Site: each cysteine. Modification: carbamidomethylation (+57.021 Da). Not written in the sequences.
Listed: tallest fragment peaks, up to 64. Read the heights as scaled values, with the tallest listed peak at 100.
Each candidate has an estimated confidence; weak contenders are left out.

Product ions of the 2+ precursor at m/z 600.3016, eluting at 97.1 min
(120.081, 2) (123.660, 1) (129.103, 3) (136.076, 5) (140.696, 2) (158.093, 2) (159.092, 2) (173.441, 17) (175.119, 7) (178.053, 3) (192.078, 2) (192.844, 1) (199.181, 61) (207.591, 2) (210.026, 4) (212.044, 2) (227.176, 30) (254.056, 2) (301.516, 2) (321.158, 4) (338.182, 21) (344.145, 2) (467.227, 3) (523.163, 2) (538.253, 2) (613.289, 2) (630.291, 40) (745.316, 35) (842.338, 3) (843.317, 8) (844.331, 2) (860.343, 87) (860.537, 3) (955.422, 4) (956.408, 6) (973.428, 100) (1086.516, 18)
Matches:
1. ILLN(deam)DYEYR (secure)
Mods: deamidation on N4
Chemical formula: C55H82N12O18
Matched intensity: 89%
Backbone bonds with an ion: 8 of 8
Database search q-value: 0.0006
Protein's organism: Mus musculus
Order not fixed by the main ion series: none
Peak assignments:
Imm-Y 136.076
y1-17 158.093
y1 175.119
a2 199.181
b2 227.176
y2-17 321.158
y2 338.182
internal LN(deam)D 344.145
y3 467.227
y4 630.291
y5 745.316
y6-18 842.338
y6-17 843.317
y6 860.343
y7-18 955.422
y7-17 956.408
y7 973.428
y8 1086.516

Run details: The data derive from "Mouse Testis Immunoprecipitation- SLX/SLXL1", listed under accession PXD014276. Sample from Mus musculus. Experimental condition: material: testis lysate; treatment: SLX/SLXL1 antibody immunoprecipitation. The protease used was trypsin. Fragmentation mode: HCD.